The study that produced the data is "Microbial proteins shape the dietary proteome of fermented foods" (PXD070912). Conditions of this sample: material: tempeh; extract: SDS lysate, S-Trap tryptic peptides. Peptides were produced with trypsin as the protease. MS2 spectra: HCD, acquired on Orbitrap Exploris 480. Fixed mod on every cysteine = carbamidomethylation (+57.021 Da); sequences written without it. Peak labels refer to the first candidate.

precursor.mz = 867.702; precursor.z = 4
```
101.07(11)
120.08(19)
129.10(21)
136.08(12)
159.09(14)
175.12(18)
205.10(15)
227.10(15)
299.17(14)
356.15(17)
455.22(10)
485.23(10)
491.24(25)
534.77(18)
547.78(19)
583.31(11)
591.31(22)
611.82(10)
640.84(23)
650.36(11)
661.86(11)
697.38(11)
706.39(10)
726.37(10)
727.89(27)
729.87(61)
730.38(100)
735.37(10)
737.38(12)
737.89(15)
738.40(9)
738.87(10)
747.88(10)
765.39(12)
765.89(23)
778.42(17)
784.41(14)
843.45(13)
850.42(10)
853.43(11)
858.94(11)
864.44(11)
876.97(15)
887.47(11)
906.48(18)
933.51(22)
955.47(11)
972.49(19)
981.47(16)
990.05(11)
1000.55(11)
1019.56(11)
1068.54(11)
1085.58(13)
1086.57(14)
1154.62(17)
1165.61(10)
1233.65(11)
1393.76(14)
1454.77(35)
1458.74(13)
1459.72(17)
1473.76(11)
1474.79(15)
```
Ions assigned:
immonium Q 101.07
immonium F 120.08
y1 175.12
b10(2+) 534.77
y5 650.36
y12(2+) 737.38
y12(2+) isotope 737.89
y6 778.42
y7 906.48
b9 955.47
y8 1019.56
b10 1068.54
y12 1473.76
Matches: {"TNDRPSIGNLAGAN(deam)SLLN(deam)ALPEEVIQQTFNLR": "45%", "TNDRPSIGNLAGAN(deam)SLLNALPEEVIQQTFNLR via the M+1 peak": "15%", "TNDRPSIGNLAGANSLLN(deam)ALPEEVIQQTFNLR via the M+1 peak": "15%", "another sequence or form": "25%"}
Either deamidation, or the instrument picked a heavier isotope.